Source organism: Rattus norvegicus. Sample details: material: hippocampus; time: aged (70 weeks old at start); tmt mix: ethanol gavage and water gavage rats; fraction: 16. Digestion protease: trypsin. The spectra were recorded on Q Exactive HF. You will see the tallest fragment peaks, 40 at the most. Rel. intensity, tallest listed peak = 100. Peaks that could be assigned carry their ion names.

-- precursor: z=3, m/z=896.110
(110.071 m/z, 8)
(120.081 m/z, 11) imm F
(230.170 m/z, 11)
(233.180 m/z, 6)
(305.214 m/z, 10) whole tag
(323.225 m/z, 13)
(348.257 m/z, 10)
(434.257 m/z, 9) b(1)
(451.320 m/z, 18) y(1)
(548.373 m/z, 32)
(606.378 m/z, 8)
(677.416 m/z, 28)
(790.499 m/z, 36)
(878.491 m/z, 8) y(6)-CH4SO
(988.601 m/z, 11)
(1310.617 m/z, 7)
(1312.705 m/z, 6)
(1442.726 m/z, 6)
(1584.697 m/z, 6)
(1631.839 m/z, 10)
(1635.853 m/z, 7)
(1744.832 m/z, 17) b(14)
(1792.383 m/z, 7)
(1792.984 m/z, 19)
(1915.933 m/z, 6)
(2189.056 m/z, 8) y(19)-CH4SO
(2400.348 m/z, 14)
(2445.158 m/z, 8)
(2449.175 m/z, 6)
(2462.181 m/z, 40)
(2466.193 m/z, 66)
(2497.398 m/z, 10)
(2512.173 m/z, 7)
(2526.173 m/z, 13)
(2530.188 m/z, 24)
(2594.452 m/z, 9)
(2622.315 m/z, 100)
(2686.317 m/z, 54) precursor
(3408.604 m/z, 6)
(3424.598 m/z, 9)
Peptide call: [TMTpro]-ELGGESNFGDALLDAGESM[Oxidation]K[TMTpro], carrying a sodium ion in place of a proton (+21.982 Da) at an undetermined site
Probability: 35%